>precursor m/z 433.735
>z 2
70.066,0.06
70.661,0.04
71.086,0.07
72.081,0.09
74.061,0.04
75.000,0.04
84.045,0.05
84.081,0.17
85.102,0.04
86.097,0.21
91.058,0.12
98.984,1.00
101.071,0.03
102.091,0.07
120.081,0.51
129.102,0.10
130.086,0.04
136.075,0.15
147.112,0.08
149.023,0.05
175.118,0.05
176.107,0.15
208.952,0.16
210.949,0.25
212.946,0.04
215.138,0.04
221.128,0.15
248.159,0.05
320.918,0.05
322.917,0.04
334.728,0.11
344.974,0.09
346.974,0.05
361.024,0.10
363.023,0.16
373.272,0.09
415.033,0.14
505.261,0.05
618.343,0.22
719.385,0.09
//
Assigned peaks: y1+ 147.112, y2+ 248.159, y4+ 505.261, y5+ 618.343, y6+ 719.385, y1-H2O+ 129.102, y1-NH3+ 130.086, a2+ 221.128, T immonium 74.061, E-H2O immonium 84.045, K-NH3 immonium 84.081, L/I immonium 86.097, Q immonium 101.071, F immonium 120.081
Best candidate: FTLEQTK - 0.99
Modifications: none | Matched intensity: 35% | Cleavages seen: 5 of 6 | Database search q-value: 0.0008 | Protein: TonB-dependent receptor (Fjoh_3901, A5FD15) | Location: 55-61 | Residues whose order the peaks leave open: E4-Q5

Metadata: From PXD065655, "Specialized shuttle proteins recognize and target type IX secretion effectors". The biological source of the sample is Flavobacterium johnsoniae. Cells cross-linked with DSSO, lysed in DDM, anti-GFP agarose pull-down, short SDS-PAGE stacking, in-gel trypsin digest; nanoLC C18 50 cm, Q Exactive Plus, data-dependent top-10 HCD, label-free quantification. The sample: strain: CJ1827 (streptomycin-resistant derivative of ATCC 17061); material: cell lysate; medium: Casitone Yeast Extract (CYE); extract: anti-GFP co-immunoprecipitation after DSSO cross-linking. The protease here was trypsin. The instrument was Q Exactive Plus. Where isotope peaks gave a fragment's charge, it was converted to its singly charged m/z.